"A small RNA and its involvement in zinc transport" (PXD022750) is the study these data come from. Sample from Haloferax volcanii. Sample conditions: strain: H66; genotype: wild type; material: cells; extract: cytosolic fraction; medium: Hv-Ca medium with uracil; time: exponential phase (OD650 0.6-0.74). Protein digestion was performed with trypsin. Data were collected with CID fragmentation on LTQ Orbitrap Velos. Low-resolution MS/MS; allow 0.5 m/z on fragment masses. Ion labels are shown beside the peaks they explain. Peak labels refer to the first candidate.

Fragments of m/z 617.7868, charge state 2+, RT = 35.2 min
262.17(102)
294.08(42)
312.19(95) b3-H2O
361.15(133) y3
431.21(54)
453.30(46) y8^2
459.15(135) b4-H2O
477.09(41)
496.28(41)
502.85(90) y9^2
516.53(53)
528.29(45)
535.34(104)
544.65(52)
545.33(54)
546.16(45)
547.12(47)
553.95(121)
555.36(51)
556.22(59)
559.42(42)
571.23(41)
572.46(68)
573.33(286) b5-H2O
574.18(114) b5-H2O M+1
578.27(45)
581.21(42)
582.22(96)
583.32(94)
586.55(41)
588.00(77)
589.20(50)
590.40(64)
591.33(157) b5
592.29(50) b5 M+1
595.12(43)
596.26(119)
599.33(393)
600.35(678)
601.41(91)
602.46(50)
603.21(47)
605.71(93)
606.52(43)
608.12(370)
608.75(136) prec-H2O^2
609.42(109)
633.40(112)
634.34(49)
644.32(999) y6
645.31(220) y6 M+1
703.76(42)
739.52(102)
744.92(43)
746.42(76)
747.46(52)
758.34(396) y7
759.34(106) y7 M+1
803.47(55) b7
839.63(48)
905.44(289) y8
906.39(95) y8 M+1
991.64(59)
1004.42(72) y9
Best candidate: ETVFNPDAADR (prob. 0.99)
Molecular formula: C52H79N15O20
Monoisotopic mass: 1233.5626 Da
Explained intensity: 45%
Bond coverage: 6 of 10
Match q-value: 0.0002
Protein match: Domain of unknown function domain-containing protein (FQA18_08270, A0A558GBF8)
Taxon: Haloferax volcanii
Measured neutral mass: 1233.559 Da